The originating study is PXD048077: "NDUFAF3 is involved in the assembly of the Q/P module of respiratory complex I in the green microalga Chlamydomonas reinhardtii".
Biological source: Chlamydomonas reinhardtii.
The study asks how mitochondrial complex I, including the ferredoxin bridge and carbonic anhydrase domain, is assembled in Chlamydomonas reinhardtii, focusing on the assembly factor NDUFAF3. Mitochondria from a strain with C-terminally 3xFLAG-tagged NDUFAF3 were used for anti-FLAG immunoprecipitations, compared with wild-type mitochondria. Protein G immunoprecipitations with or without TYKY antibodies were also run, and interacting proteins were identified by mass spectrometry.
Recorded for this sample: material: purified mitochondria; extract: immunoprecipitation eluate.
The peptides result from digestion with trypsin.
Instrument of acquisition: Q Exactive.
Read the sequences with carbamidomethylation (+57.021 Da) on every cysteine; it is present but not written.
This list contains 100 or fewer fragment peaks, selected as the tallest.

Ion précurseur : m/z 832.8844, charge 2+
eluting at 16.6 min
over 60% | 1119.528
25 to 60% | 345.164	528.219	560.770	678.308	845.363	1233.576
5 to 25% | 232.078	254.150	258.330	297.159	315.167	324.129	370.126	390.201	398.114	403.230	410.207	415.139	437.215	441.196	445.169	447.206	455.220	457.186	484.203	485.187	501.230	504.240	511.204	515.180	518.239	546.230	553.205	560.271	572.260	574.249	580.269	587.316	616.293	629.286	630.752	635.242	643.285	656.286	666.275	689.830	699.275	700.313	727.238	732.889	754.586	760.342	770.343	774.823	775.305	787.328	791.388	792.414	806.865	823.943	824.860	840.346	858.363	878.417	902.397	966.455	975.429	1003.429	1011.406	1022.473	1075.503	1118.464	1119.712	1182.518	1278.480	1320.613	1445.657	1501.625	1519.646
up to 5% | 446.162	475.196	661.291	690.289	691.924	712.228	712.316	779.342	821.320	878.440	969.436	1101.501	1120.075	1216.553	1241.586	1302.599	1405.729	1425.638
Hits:
#1 ACLSNPGSSLSSNDQK | 0.99
Elemental formula: C65H109N21O28S
Calculated monoisotopic mass: 1663.7472 Da
Precursor error: +4.3 ppm
Bonds covered: 11 of 15
Protein's organism: Chlamydomonas reinhardtii
Observed mass: 1663.754 Da
Peaks accounted for: 1119.528 y11 | 528.219 b5-H2O | 678.308 y6 | 345.164 b3 | 1233.576 y12 | 643.285 b6 | 1022.473 y10 | 878.417 y8 | 700.313 b7 | 390.201 y3 | 791.388 y7 | 574.249 y5-NH3 | 315.167 int(LSN) | 445.169 int(SNDQ) | 560.271 y11²⁺ | 504.240 y4 | 297.159 int(LSN-H2O) | 232.078 b2 | 787.328 b8 | 1501.625 b15-NH3 | 518.239 a5 | 1320.613 y13 | 546.230 b5 | 1302.599 y13-H2O | 475.196 int(CLSN) | 1101.501 y11-H2O | 661.291 y6-NH3 | 1216.553 y12-NH3 | 969.436 b10-H2O